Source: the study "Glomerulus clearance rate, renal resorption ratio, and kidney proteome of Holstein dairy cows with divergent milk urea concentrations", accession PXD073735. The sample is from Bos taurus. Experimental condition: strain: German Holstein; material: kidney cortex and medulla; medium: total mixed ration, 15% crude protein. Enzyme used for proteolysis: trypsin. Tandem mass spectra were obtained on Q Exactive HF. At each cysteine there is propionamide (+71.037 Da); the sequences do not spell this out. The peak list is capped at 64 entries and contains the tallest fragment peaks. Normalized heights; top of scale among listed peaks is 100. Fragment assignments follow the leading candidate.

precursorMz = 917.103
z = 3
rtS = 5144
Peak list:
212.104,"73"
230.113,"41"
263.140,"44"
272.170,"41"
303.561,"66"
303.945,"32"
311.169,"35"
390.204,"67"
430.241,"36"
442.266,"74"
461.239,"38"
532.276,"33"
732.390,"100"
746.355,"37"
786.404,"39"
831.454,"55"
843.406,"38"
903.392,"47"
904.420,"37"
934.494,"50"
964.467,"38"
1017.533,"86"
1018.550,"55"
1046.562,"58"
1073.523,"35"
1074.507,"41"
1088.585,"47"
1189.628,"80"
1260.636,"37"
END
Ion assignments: y4 (390.204); y5 (461.239); y6 (532.276); y8 (732.390); y9 (831.454); y10 (1017.533); y11 (1088.585); y12 (1189.628); y13 (1260.636)
Possible sequences:
* MQDQDEDATLTQLATAWVSLAAGGEK - highly likely
Modifications: none; Matched intensity: 37%; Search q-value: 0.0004; Source protein: Coatomer subunit epsilon (COPE, Q28104); Position in protein: 172-197; Residues whose order the peaks leave open: M1-L13, S19-L20, G23-K26